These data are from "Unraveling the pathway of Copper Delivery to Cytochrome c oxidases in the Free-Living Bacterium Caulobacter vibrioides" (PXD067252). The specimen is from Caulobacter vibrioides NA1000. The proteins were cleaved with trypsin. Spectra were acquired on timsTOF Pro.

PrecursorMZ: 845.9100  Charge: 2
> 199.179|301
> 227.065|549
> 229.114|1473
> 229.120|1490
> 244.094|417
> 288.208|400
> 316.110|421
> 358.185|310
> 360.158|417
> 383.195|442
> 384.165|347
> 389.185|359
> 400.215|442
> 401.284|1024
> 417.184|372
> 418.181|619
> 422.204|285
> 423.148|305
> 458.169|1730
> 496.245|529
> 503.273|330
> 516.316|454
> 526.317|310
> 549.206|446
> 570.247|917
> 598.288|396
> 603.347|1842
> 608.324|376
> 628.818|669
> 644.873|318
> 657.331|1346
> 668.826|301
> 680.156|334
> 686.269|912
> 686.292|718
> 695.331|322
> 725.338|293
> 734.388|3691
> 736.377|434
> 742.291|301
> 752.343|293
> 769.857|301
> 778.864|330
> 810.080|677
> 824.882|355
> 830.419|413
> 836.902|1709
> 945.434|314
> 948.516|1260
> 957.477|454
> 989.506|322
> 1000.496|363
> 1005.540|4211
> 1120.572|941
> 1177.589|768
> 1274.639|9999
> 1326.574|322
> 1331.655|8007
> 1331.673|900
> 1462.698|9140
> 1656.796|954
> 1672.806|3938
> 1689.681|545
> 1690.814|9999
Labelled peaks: b2 (229.120) | y2 (288.208) | b3 (360.158) | a4 (389.185) | y3 (401.284) | b4 (417.184) | y9++ (503.273) | y4 (516.316) | y5 (603.347) | y12-H2O++ (628.818) | y13-H2O++ (657.331) | b7 (686.292) | y6 (734.388) | prec-H2O++ (836.902) | y8 (948.516) | y9 (1005.540) | y10 (1120.572) | y11 (1177.589) | y12 (1274.639) | y13 (1331.655) | y14 (1462.698) | prec (1690.814)
Rank 1: VEMGPGDGTLMSDLLR (prob. 99%)
Mods: none
Precursor mass error: -0.7 ppm
Share of listed intensity explained: 71%
Cleavages seen: 12 of 15
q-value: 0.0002
Protein's organism: Caulobacter vibrioides
Peptide ends: one end was not made by the enzyme